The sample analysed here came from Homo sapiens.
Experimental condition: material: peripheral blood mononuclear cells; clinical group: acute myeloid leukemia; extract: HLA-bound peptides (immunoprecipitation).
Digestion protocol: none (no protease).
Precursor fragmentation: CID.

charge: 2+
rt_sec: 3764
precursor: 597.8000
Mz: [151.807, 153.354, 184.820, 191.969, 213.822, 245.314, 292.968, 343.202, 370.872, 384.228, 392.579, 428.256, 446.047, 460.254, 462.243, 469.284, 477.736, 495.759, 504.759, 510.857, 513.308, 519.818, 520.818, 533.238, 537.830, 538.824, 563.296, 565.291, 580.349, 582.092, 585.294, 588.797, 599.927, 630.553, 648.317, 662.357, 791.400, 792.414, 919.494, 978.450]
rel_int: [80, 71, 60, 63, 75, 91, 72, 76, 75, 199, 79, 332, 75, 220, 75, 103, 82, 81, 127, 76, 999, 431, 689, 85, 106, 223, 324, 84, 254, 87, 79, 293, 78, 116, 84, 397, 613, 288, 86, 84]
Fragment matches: 462.243 [y3+ +RTW] | 563.296 [y4+ +T] | 662.357 [y5+ +V] | 791.400 [y6+ +E] | 919.494 [y7+ +K] | 460.254 [y7++] | 533.238 [b5+] | 495.759 [b9++] | 588.797 [parent-H2O++]
Proposed peptide: SGMKEVTRTW (confidence 99%)
Modifications: none | Theoretical neutral mass: 1193.5863 Da | Backbone bonds with an ion: 6 of 9 | Organism: Homo sapiens | Observed mass: 1193.585 Da | Residues whose order the peaks leave open: S1-M3, R8-T9